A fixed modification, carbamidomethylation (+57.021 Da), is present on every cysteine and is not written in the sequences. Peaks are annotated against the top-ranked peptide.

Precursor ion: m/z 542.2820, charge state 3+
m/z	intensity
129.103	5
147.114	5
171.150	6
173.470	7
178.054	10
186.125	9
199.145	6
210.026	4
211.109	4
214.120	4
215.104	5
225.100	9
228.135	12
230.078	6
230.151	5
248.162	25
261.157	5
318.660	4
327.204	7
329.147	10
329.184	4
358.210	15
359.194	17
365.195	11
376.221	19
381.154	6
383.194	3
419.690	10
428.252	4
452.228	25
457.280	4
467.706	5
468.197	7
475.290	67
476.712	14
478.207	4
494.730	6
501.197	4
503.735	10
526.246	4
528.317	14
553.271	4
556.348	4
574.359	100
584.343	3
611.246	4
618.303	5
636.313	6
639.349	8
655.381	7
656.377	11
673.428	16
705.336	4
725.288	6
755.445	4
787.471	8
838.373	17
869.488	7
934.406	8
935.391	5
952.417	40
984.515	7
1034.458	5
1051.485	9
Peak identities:
y1: 147.114
y2: 248.162
y3: 376.221
y4: 475.290
y5: 574.359
y6: 673.428
y7: 787.471
b2: 228.135
b3: 365.195
b4: 452.228
b6: 636.313
b6++: 318.660
b8: 838.373
b8++: 419.690
b9: 952.417
b9++: 476.712
b10: 1051.485
b10++: 526.246
y1-H2O: 129.103
y2-H2O: 230.151
y3-H2O: 358.210
y3-NH3: 359.194
y4-H2O: 457.280
y5-H2O: 556.348
b2-NH3: 211.109
b6-H2O: 618.303
b7-H2O: 705.336
b9-H2O: 934.406
b9-NH3: 935.391
b9-H2O++: 467.706
b9-NH3++: 468.197
b10-NH3: 1034.458
internal-VV-CO: 171.150
internal-NV-CO: 186.125
internal-VV: 199.145
internal-NV: 214.120
internal-HS: 225.100
internal-DN: 230.078
internal-VVQ: 327.204
internal-DNV: 329.147
internal-VQT: 329.184
internal-VVQT: 428.252
internal-PSSDN: 501.197
Suggested sequence: VQHSPSSDNVVVQTK (prob. 99%)
Molecular formula: C68H113N21O25; Monoisotopic mass: 1623.8216 Da; Share of listed intensity explained: 81%; Backbone bonds with an ion: 11 of 14

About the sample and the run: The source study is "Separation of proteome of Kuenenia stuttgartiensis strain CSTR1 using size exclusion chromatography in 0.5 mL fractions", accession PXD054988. The sample under study is from Candidatus Kuenenia stuttgartensis. Experimental condition: run type: fraction series; strain: CSTR1; material: cell extract; extract: size exclusion fraction F4 (0.5 mL); fraction: F4. Protein cleavage by trypsin. How were the spectra acquired? On Orbitrap Fusion, using HCD.